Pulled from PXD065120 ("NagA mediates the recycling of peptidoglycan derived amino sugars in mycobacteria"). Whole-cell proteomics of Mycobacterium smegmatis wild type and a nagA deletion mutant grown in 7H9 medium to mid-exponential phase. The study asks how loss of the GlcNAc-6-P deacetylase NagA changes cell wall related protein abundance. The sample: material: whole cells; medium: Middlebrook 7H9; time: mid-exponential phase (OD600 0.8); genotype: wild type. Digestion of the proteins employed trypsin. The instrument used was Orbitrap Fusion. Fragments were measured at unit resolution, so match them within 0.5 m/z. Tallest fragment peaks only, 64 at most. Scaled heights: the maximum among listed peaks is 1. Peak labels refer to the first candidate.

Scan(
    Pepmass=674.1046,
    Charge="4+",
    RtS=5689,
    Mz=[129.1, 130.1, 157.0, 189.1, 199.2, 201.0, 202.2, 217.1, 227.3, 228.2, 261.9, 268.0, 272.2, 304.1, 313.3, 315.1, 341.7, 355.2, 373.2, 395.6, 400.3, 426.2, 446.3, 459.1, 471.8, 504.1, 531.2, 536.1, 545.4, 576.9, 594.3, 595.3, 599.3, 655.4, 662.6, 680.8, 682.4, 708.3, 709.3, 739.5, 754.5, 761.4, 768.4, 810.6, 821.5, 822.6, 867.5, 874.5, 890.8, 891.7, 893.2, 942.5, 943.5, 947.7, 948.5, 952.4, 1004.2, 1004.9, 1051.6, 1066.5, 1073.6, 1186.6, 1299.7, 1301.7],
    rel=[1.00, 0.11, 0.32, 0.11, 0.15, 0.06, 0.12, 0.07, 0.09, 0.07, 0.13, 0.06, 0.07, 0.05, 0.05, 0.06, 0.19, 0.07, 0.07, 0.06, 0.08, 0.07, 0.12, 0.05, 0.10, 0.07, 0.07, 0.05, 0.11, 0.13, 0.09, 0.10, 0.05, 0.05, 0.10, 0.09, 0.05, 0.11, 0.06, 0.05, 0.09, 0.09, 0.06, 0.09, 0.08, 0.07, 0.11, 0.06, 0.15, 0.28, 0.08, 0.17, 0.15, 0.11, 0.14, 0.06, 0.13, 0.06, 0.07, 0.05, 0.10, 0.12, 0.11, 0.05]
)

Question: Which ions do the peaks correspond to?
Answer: 446.3 is y4, 545.4 is y5, 682.4 is y6, 341.7 is y6(2+), 942.5 is y8, 471.8 is y8(2+), 1073.6 is y9, 1299.7 is y11, 890.8 is y16(2+), 947.7 is y17(2+), 1004.2 is y18(2+), 157.0 is b2, 272.2 is b3, 373.2 is b4, 1051.6 is y19-H2O(2+), 355.2 is b4-H2O, 867.5 is b17-H2O(2+), 129.1 is a2 or y1-H2O, 754.5 is y13(2+) or b15(2+), 1186.6 is y10 or b12

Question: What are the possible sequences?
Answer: GVDTSNLLISADAHLLMPYHVAIDK
How sure: high

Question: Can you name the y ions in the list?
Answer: y4, y5, y6, y8, y9, y11, y16, y17 and y18.

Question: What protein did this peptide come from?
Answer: Adenylosuccinate synthetase (purA, A0QQH7), residues 91 to 115.

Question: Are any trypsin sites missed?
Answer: No missed sites.

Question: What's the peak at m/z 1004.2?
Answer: The peak at m/z 1004.2 is y18(2+): the last 18 residues (LISADAHLLMPYHVAIDK), charge 2+.